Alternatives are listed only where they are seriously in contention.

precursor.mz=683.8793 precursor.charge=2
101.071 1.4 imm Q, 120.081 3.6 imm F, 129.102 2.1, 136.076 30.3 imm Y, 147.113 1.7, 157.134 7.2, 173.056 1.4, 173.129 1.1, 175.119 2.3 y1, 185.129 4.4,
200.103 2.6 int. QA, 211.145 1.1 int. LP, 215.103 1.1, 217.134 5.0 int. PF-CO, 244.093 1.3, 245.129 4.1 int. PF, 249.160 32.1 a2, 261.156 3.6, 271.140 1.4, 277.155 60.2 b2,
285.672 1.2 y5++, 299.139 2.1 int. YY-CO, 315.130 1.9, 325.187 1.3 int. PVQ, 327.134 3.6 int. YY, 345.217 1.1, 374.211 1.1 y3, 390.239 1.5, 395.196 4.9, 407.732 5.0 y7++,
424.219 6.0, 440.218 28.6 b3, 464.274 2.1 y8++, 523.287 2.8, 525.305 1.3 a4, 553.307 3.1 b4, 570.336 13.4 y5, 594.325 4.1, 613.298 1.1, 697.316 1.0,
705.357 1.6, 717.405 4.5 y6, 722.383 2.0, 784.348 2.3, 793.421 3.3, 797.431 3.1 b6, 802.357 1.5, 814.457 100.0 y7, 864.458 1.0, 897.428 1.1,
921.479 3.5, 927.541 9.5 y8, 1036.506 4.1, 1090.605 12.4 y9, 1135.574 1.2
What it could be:
1. LYYLPFPVQAR (firm)
PTMs: none
Elemental formula: C68H99N15O15
Precursor mass error: -0.3 ppm
Intensity explained: 82%
Bonds covered: 7 of 10
Organism: Synechocystis sp.
Observed mass: 1365.744 Da
Residues the ladder does not order: L1-Y2, P7-V8, Q9-A10

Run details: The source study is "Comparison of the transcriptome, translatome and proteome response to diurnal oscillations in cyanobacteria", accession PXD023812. The specimen is from Synechocystis sp. PCC 6803 substr. GT-I. Sample conditions: strain: PCC 6803 substrain GT-I; material: cells; medium: BG-11; setting: turbidostat photobioreactor, artificial day-night light regime, 7% CO2. Enzymatic digestion was performed using trypsin. Measured on Q Exactive HF (HCD).